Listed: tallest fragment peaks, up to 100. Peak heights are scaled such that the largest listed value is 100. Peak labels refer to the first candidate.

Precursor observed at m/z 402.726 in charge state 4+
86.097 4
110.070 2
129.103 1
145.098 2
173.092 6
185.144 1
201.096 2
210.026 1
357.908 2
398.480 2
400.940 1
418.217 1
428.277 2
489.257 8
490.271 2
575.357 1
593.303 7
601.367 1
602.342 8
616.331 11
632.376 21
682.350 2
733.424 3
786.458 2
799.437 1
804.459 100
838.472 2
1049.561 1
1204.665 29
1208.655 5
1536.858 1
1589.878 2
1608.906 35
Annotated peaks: 86.097 is immonium L/I, 110.070 is immonium H, 129.103 is y1-H2O+, 616.331 is y6+, 838.472 is b8-NH3+, 1049.561 is y10-NH3+
Ranking:
1. QLRGSSLLHPSDVAK, 60%

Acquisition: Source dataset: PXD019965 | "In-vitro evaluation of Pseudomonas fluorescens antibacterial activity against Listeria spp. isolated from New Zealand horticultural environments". The sample was prepared from Pseudomonas fluorescens. Conditions of this sample: material: cells; medium: BHI broth; time: 24 h growth; extract: whole-cell lysate, tryptic digest. The proteins were cleaved with trypsin. Acquisition was done on TripleTOF 6600.